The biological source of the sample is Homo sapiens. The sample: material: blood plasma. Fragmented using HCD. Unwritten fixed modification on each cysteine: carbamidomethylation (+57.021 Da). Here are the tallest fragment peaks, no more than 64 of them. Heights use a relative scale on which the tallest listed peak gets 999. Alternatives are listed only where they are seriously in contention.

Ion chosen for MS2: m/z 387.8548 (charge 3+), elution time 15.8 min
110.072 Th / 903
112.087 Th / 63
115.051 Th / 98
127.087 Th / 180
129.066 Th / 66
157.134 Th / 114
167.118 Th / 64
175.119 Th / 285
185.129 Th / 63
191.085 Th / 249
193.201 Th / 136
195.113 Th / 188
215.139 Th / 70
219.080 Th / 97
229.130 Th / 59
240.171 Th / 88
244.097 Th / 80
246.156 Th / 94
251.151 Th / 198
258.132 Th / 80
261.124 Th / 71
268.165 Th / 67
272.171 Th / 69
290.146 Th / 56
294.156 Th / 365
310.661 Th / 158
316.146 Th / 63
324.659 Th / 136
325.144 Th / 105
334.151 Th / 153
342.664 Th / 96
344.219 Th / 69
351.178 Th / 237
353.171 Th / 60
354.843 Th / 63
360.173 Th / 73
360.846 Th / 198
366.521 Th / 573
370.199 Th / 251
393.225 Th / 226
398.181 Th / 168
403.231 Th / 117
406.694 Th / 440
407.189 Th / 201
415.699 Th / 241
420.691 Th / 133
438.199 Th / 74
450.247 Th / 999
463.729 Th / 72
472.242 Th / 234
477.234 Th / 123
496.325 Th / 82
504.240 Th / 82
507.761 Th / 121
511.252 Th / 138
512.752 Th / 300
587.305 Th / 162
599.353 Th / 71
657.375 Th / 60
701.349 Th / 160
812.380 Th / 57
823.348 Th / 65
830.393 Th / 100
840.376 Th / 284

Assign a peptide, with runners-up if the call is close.
M[+15.9949]ALENHGFAR
Reliability: very strong

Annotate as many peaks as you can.
| m/z | ion |
|---|---|
| 175.12 | y1 |
| 246.16 | y2 |
| 393.23 | y3 |
| 450.25 | y4 |
| 587.31 | y5 |
| 294.16 | y5++ |
| 701.35 | y6 |
| 351.18 | y6++ |
| 830.39 | y7 |
| 415.70 | y7++ |
| 472.24 | y8++ |
| 507.76 | y9++ |
| 219.08 | b2 |
| 229.13 | y2-NH3 |
| 342.66 | y6-NH3++ |
| 812.38 | y7-H2O |
| 406.69 | y7-H2O++ |
| 407.19 | y7-NH3++ |
| 463.73 | y8-NH3++ |
| 268.17 | b3-CH4SO |
| 511.25 | b5-CH4SO |
| 191.09 | a2 |
| 366.52 | p-CH4SO+++ |
| 157.13 | internal AL-CO |
| 185.13 | internal AL |
| 110.07 | Imm-H |
| 112.09 | Imm-R-NH3 |

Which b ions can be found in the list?
b2.

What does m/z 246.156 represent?
m/z 246.156 is identified as y2, representing the last 2 residues (AR), charge 1+.

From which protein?
Inter-alpha-trypsin inhibitor heavy chain H3 (ITIH3, Q06033), residues 439 to 448.

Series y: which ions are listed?
y1, y2, y3, y4, y5, y6, y7, y8 and y9.